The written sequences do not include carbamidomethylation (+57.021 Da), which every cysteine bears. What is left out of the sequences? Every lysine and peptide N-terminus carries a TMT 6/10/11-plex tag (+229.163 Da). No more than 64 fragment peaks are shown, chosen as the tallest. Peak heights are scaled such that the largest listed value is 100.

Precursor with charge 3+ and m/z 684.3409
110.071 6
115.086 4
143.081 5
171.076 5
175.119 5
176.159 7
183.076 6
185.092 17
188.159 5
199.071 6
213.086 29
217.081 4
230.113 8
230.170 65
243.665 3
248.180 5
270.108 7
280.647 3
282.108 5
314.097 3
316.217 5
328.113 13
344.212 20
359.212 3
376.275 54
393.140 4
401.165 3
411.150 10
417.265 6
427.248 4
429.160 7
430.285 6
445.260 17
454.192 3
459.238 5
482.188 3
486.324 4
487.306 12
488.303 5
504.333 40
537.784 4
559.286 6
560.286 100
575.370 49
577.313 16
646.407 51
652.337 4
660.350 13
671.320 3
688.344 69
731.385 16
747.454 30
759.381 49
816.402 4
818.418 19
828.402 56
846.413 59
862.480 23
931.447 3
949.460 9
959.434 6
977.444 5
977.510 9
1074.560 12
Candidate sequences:
1. NTDQASMPDN(+0.98)TAAQK	99%
Modified residues: deamidation on N10 | Monoisotopic mass: 2050.0043 Da | Matched intensity: 86% | Bond coverage: 14 of 14 | Observed mass: 2050.001 Da | Stretches of unproven order: none
Peak identities:
110.071 6 unassigned
115.086 4 internal AA-CO
143.081 5 internal AA
171.076 5 unassigned
175.119 5 unassigned
176.159 7 unassigned
183.076 6 unassigned
185.092 17 internal PD-CO
188.159 5 unassigned
199.071 6 internal TD-H2O
213.086 29 internal PD
217.081 4 internal TD
230.113 8 unassigned
230.170 65 whole tag
243.665 3 unassigned
248.180 5 unassigned
270.108 7 unassigned
280.647 3 unassigned
282.108 5 unassigned
314.097 3 unassigned
316.217 5 a1
328.113 13 internal PDN(+0.98)
344.212 20 b1
359.212 3 unassigned
376.275 54 y1
393.140 4 unassigned
401.165 3 unassigned
411.150 10 unassigned
417.265 6 a2
427.248 4 b2-H2O
429.160 7 internal PDN(+0.98)T
430.285 6 unassigned
445.260 17 b2
454.192 3 unassigned
459.238 5 unassigned
482.188 3 unassigned
486.324 4 y2-H2O
487.306 12 y2-NH3
488.303 5 unassigned
504.333 40 y2
537.784 4 y8^2
559.286 6 unassigned
560.286 100 b3
575.370 49 y3
577.313 16 unassigned
646.407 51 y4
652.337 4 unassigned
660.350 13 a4
671.320 3 b4-NH3
688.344 69 b4
731.385 16 a5
747.454 30 y5
759.381 49 b5
816.402 4 unassigned
818.418 19 a6
828.402 56 b6-H2O
846.413 59 b6
862.480 23 y6
931.447 3 unassigned
949.460 9 a7
959.434 6 b7-H2O
977.444 5 b7
977.510 9 y7
1074.560 12 y8

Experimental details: Sample: Homo sapiens. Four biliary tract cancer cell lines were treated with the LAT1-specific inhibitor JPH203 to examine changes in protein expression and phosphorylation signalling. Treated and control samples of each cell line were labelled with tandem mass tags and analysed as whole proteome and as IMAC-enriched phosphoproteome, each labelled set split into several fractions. Experimental condition: strain: KKU-100; material: biliary tract cancer cells; extract: whole proteome. Proteins were subjected to digestion with trypsin. For these measurements the instrument was Q Exactive.